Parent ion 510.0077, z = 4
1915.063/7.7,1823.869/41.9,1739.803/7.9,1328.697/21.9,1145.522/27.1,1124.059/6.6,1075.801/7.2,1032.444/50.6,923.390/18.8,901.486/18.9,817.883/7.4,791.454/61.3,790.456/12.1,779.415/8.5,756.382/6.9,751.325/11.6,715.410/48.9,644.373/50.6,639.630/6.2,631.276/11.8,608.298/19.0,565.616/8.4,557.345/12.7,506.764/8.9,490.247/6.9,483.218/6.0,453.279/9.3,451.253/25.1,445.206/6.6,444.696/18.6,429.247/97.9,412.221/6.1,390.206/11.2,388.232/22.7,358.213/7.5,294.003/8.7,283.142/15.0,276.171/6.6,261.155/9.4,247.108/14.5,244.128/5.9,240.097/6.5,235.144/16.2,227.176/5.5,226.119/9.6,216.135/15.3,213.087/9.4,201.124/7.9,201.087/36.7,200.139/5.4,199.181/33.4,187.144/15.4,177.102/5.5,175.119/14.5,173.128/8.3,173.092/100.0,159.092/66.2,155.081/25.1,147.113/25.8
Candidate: FKKPDYIISGHDDWTSK
How sure: 90%
Modified residues: none; Molecular formula: C94H137N23O28; Matched intensity: 15%; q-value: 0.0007
Peak labels:
1032.444 y9+
1145.522 y10+
147.113 y1+
444.696 y7++
216.135 y2-H2O+
751.325 y6+
390.206 b6++
779.415 b6+
276.171 b2+

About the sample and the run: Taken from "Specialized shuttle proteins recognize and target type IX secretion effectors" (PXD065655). The sample was taken from Flavobacterium johnsoniae. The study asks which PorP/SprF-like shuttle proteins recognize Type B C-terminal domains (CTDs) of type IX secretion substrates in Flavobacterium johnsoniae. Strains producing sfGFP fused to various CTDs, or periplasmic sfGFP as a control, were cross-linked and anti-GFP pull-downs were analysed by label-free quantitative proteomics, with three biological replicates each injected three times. Sample details: strain: CJ1827 (streptomycin-resistant derivative of ATCC 17061); material: cell lysate; medium: Casitone Yeast Extract (CYE); extract: anti-GFP co-immunoprecipitation after DSSO cross-linking. The proteins were cleaved with trypsin. Acquisition instrument: Q Exactive Plus. Fragment m/z values are singly charged equivalents where a charge could be assigned, and as recorded otherwise.